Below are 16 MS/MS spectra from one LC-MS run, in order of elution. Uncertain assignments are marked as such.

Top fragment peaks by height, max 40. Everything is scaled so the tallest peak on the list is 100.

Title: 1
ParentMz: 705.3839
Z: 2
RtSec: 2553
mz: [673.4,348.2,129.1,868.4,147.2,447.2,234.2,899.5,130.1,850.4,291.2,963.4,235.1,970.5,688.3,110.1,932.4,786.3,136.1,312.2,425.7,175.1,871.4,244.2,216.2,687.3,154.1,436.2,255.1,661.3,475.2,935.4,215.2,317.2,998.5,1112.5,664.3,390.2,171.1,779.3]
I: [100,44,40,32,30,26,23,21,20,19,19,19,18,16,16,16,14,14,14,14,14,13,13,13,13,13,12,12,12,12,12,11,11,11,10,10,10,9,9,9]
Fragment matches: y(1)-H2O at 129.1, y(1) at 147.2, y(2)-H2O at 216.2, y(2) at 234.2, y(3) at 291.2, y(4) at 348.2, b(7)^2 at 390.2, b(8)^2 at 425.7, b(4) at 436.2, y(5) at 447.2, b(7) at 779.3, b(8) at 850.4, b(9) at 963.4
Best hit: [Glu->pyro-Glu]-EPARPM[Oxidation]VAIVGGSK, 65%; or none of these, 35%

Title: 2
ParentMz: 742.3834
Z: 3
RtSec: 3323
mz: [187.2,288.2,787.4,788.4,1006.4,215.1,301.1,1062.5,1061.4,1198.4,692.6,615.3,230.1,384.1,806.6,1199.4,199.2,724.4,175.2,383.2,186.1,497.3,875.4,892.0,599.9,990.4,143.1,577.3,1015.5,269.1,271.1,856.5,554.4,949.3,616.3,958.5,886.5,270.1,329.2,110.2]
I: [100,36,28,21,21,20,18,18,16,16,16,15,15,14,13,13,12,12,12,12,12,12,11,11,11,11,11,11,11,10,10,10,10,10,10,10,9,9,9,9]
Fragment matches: imm(H) at 110.2, y(1) at 175.2, a(2) at 187.2, b(2) at 215.1, a(3) at 301.1, y(3) or b(3) at 329.2, b(5)-H2O at 497.3, y(5) at 577.3, y(11)^2 at 599.9, y(12)^2 at 692.6, y(14)^2 at 806.6, y(8) or b(16)^2 at 875.4, y(17)^2 or b(17)^2 at 949.3, y(9) at 990.4, y(18)^2 at 1006.4, y(10) at 1061.4, y(19)^2 at 1062.5, y(11) at 1198.4, y(11) 13C at 1199.4
Best hit: TLNDAVEVK[Carbamidomethyl]HADNALTFGPR, 85%; or none of these, 15%
Chemical formula: C96H153N29O32; Share of listed intensity explained: 54%; Bond coverage: 9 of 19

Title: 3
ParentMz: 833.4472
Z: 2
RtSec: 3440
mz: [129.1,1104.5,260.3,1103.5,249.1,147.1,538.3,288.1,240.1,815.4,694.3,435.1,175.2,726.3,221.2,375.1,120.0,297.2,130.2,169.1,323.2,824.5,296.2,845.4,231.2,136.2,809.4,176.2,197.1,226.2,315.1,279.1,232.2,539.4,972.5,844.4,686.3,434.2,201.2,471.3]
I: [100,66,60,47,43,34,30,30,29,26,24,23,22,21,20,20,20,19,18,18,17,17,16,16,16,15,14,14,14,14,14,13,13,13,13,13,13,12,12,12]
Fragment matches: y(1)-H2O at 129.1, imm(Y) at 136.2, y(1) at 147.1, a(2) at 221.2, b(2)-H2O at 231.2, b(2) at 249.1, y(2) at 260.3, b(3)-H2O at 288.1, y(3) at 375.1, b(4) at 434.2, y(4) at 538.3, y(4) 13C at 539.4, y(6) at 694.3, y(7) at 809.4, precursor-H2O^2 at 824.5, b(9) at 972.5, y(10) at 1104.5
Best hit: FTGQKPVVN[Deamidated]GVYDLK, 99%
Chemical formula: C77H120N18O23; Share of listed intensity explained: 56%; Bond coverage: 9 of 14; Species: Salmonella phage

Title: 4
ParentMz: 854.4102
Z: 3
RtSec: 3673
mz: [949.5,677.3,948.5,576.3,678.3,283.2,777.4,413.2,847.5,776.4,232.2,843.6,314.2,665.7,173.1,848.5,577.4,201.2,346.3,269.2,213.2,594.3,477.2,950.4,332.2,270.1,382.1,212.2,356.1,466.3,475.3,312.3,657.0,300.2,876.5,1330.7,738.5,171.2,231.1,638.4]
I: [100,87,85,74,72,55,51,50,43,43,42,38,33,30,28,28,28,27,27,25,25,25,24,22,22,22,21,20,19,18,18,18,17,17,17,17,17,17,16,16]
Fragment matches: a(2) at 173.1, b(2) at 201.2, y(2) at 232.2, b(3)-H2O at 312.3, y(3) at 346.3, b(4)-H2O at 413.2, y(4) at 475.3, y(5) at 576.3, y(5) 13C at 577.4, b(5) at 594.3, y(13)-H2O^2 at 657.0, y(13)^2 at 665.7, y(6) at 677.3, y(7) at 776.4, y(17)^2 at 843.6, y(8) at 847.5, y(8) 13C at 848.5, b(8) at 876.5, y(9) at 948.5, y(13) at 1330.7
Best hit: VTETYPANPNGSPN[Deamidated]GITAVTTENGR, 30%; or VTETYPANPN[Deamidated]GSPNGITAVTTENGR, 5%; or none of these, 65%
The doubt is over which residue is modified.

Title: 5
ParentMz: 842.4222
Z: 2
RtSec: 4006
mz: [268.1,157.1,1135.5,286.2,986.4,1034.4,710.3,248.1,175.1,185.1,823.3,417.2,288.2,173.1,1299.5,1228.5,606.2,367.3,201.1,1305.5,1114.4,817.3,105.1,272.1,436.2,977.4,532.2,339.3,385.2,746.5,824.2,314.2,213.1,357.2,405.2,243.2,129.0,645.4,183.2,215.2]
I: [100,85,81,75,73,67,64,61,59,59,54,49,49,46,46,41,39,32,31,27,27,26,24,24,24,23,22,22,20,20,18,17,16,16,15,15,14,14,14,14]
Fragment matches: a(2) at 157.1, y(1) at 175.1, b(2) at 185.1, b(3)-H2O at 268.1, b(3) at 286.2, a(4) at 357.2, b(4)-H2O at 367.3, b(4) at 385.2, y(3) at 405.2, y(5) at 710.3, y(6) at 823.3, y(6) 13C at 824.2, y(7) at 986.4, y(8) at 1114.4, y(9) at 1228.5, y(10) at 1299.5
Best hit: AITVANQYISW[Dioxidation]TER, 90%
Chemical formula: C74H114N20O25; Share of listed intensity explained: 51%; Bond coverage: 10 of 13; Species: Salmonella phage

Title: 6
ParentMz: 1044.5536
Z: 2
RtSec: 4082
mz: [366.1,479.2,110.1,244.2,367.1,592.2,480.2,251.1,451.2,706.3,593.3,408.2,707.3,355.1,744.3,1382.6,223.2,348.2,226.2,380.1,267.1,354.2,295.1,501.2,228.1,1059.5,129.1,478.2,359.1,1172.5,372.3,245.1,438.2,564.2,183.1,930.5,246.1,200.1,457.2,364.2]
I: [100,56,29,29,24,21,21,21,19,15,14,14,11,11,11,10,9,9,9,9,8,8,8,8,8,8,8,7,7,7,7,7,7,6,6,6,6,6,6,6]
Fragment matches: imm(H) at 110.1, y(1)-H2O at 129.1, y(2)-H2O at 226.2, y(2) at 244.2, b(3)-H2O at 348.2, y(3)-H2O at 354.2, y(3)-NH3 at 355.1, b(3) at 366.1, b(3) 13C at 367.1, y(3) at 372.3, a(4) at 451.2, b(4) at 479.2, b(4) 13C at 480.2, y(4) at 501.2, a(5) at 564.2, b(5) at 592.2, b(6) at 706.3, y(6) at 744.3, y(16)^2 at 930.5, y(9) at 1059.5, y(10) at 1172.5, y(12) at 1382.6
Best hit: VEHLINPILN[Deamidated]SLNEEQPK, 85%; or VEHLINPILNSLN[Deamidated]EEQPK, 10%
The doubt is over which residue is modified.
Chemical formula: C92H150N24O31; Share of listed intensity explained: 73%; Bond coverage: 11 of 17

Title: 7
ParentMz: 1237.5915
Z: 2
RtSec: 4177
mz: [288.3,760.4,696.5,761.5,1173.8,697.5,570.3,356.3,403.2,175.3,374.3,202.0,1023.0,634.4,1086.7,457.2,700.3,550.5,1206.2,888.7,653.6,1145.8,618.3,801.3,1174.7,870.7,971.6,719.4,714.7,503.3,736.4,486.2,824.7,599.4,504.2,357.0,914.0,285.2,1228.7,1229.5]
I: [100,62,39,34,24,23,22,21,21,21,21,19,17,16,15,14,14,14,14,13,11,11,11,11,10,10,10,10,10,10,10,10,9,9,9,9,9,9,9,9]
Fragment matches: y(1) at 175.3, b(2) at 202.0, b(3)-H2O at 285.2, y(2) at 288.3, b(4)-H2O at 356.3, b(4) at 374.3, y(3) at 403.2, y(4) at 550.5, b(6) at 618.3, b(7) at 719.4, y(6) at 760.4, y(6) 13C at 761.5, y(7)-H2O at 870.7, y(7) at 888.7, y(18)^2 at 1086.7, precursor-H2O^2 at 1228.7
Best hit: NSTAMLTTFNEVNM[Dioxidation]KPIM[Oxidation]DLR, 80%; or none of these, 20%

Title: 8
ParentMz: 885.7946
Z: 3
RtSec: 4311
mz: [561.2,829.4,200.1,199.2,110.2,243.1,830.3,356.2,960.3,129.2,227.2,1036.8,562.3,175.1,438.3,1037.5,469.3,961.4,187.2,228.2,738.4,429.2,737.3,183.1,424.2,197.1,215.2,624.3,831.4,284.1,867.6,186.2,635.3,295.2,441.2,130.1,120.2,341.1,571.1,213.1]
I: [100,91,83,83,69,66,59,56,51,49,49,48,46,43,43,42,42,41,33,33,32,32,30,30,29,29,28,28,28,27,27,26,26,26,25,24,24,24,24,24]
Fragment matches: imm(F) at 120.2, y(1) at 175.1, y(3)^2 at 197.1, a(2) at 199.2, b(2) at 227.2, b(3) at 284.1, b(4) at 341.1, a(5) at 441.2, b(5) at 469.3, y(5) at 561.2, y(5) 13C at 562.3, y(9) at 960.3, y(19)^2 at 1036.8
Best hit: LIGGQIPPDKGEILFDGENVPAMSR picked at isotope +2, 70%; or LIGGQIPPDKGEILFDGEN[Deamidated]VPAMSR picked at isotope +1, 15%
Either deamidation, or the instrument picked a heavier isotope.

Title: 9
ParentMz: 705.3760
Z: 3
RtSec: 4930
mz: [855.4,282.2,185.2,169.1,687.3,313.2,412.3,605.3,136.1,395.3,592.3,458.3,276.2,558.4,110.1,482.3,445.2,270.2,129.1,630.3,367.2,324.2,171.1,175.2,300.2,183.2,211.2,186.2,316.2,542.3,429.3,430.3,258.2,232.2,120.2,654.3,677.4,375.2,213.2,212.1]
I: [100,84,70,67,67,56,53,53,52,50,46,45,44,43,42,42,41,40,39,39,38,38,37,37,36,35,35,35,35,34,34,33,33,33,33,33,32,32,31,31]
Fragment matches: y(1)-H2O at 129.1, b(2) at 185.2, y(2) at 276.2, b(3) at 282.2, b(4) at 395.3, y(11)^2 at 630.3, y(6) at 677.4
Best hit: IAPLDTQDIDLQINSSIEK picked at isotope +1, 80%; or none of these, 20%

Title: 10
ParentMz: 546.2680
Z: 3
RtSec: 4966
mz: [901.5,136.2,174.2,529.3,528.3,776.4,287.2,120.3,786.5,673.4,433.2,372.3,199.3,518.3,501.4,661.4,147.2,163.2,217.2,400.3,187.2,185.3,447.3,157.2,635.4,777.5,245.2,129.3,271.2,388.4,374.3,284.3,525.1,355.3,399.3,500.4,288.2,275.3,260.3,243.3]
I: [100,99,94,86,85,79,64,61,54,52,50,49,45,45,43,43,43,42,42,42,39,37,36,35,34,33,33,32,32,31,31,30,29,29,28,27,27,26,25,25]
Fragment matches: imm(F) at 120.3, y(1)-H2O at 129.3, y(1) at 147.2, a(2) at 217.2, y(2)-NH3 at 243.3, b(2) at 245.2, y(2) at 260.3, y(4)-H2O at 529.3, b(6) at 635.4, y(6) at 661.4, y(7) at 776.4, y(7) 13C at 777.5
Best hit: DEFGGELIDGGPW[Trp->Kynurenin]LK, 40%; or none of these, 60%

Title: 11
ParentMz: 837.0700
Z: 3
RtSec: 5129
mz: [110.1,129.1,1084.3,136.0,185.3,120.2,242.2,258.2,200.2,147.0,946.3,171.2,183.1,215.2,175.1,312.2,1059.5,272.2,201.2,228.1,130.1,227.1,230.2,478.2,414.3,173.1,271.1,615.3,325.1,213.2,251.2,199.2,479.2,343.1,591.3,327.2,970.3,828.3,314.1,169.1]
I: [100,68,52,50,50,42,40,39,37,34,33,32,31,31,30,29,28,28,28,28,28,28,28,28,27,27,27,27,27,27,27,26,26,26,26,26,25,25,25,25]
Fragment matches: imm(F) at 120.2, y(1)-H2O at 129.1, imm(Y) at 136.0, y(1) at 147.0, b(3)^2 at 242.2, y(2)-H2O at 272.2, b(9)^2 at 591.3, y(15)^2 at 828.3, y(8) at 946.3, b(7) at 970.3, y(9) at 1059.5, b(8) at 1084.3
Best hit: YRYEQDDNPLGVIGSFTYTE[Methyl]K, 35%; or none of these, 65%

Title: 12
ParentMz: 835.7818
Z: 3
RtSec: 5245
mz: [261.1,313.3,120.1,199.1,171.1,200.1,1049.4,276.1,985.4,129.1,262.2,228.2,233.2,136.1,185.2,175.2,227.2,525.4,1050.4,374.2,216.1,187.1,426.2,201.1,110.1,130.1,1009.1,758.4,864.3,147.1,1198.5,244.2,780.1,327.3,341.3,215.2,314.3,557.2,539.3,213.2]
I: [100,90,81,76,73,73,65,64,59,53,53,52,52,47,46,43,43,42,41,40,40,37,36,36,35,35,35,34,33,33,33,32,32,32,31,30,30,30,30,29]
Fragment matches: imm(H) at 110.1, imm(F) at 120.1, y(1)-H2O at 129.1, imm(Y) at 136.1, y(1) at 147.1, a(2) at 171.1, b(2) at 199.1, b(3) at 313.3, b(4) at 426.2, y(9)^2 at 525.4, b(5) at 539.3, y(9) at 1049.4, y(9) 13C at 1050.4
Best hit: VVNLIQSQFTIVIPGM[Oxidation]YHSVDK picked at isotope +1, 90%
Chemical formula: C114H182N28O33S; Share of listed intensity explained: 38%; Bond coverage: 6 of 21; Species: Salmonella phage

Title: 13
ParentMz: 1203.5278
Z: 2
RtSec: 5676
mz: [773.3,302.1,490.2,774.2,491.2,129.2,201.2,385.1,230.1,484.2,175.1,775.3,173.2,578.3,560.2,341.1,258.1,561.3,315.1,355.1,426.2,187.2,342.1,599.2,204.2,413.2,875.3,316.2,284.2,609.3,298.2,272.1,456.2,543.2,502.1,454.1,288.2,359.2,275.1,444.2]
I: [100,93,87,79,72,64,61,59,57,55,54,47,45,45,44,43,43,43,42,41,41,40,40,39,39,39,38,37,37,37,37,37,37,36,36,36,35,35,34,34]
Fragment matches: b(2) at 173.2, y(1) at 175.1, b(3) at 302.1, b(5)-H2O at 484.2, y(3) at 490.2, b(5) at 502.1, b(6)-H2O at 599.2, y(6) at 773.3
Best hit: DGEVTDFNFSGFDVTPADWER picked at isotope +2, 75%; or none of these, 25%

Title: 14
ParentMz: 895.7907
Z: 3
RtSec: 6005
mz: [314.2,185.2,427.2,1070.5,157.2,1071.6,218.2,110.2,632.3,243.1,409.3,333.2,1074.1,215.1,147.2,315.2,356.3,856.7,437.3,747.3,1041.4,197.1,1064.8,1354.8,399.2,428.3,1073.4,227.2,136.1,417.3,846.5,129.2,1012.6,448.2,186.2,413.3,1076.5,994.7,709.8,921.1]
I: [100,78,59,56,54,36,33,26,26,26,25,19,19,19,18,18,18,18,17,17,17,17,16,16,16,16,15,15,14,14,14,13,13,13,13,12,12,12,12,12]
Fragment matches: imm(H) at 110.2, y(1)-H2O at 129.2, imm(Y) at 136.1, y(1) at 147.2, a(2) at 157.2, b(2) at 185.2, y(2) at 218.2, b(3) at 314.2, y(3) at 333.2, a(4) at 399.2, b(4)-H2O at 409.3, b(4) at 427.2, b(4) 13C at 428.3, y(4) at 448.2, y(6) at 632.3, y(7) at 747.3, y(17)^2 at 921.1, y(18)^2 at 994.7, b(10)-H2O at 1012.6, y(20)-H2O^2 at 1064.8, y(10) at 1070.5, y(10) 13C at 1071.6, y(20)^2 at 1073.4
Best hit: AIELLGTM[Oxidation]QGGYN[Deamidated]IHPLIDALDDAK, 50%; or AIELLGTM[Oxidation]Q[Deamidated]GGYNIHPLIDALDDAK, 35%
The doubt is over which residue is modified.

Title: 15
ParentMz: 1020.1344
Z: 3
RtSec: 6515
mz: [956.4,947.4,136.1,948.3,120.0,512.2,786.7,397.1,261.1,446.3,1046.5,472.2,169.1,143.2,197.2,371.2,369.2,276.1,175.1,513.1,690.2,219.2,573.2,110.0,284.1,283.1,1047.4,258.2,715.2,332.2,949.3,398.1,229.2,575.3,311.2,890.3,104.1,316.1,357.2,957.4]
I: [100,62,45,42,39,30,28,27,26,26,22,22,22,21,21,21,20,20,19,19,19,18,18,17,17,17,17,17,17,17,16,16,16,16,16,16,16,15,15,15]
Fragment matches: imm(M) at 104.1, imm(H) at 110.0, imm(F) at 120.0, imm(Y) at 136.1, a(2) at 143.2, y(2) at 276.1, b(3)-H2O at 284.1, y(3)-H2O at 357.2, y(4) at 446.3, b(10)^2 at 573.2, y(5) at 575.3, y(6) at 690.2, y(8) at 890.3, y(9) at 947.4, y(9) 13C at 948.3, y(10) at 1046.5, y(10) 13C at 1047.4
Best hit: GIMEGEYDHLPEQAFYMVGSIDEAVEK picked at isotope +1, 80%; or GIMEGEYDHLPEQ[Deamidated]AFYMVGSIDEAVEK, 10%
Either deamidation, or the instrument picked a heavier isotope.

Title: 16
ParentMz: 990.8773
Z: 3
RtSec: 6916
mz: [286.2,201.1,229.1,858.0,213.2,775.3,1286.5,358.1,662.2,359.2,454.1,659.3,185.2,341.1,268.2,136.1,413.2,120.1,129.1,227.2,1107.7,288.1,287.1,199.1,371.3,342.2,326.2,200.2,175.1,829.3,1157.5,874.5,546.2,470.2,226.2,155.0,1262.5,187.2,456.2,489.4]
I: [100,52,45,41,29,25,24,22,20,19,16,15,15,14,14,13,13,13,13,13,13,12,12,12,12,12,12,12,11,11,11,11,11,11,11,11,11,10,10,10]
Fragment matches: y(1)-H2O at 129.1, a(2) at 201.1, b(2) at 229.1, b(3)-H2O at 268.2, b(3) at 286.2, y(3) at 358.1, a(4) at 371.3, y(4)-NH3 at 470.2, y(7) at 829.3, b(17)^2 or y(24)^3 at 858.0, y(10) at 1157.5, y(24)^2 at 1286.5
Best hit: DIGLPGIADAHIVLTNLVSQIGREEPNK picked at isotope +1, 90%
Chemical formula: C130H217N37O42; Share of listed intensity explained: 48%; Bond coverage: 6 of 27

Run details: Organism of origin: Salmonella phage SPN3US. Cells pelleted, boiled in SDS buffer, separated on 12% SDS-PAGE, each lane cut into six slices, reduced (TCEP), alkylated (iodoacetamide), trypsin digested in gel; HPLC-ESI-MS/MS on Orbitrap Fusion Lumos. Sample conditions: material: cells; medium: M9CA medium with glucose. The digesting enzyme was trypsin. Analysis was carried out on Orbitrap Fusion Lumos. Expect fragment mass errors of up to 0.5 m/z.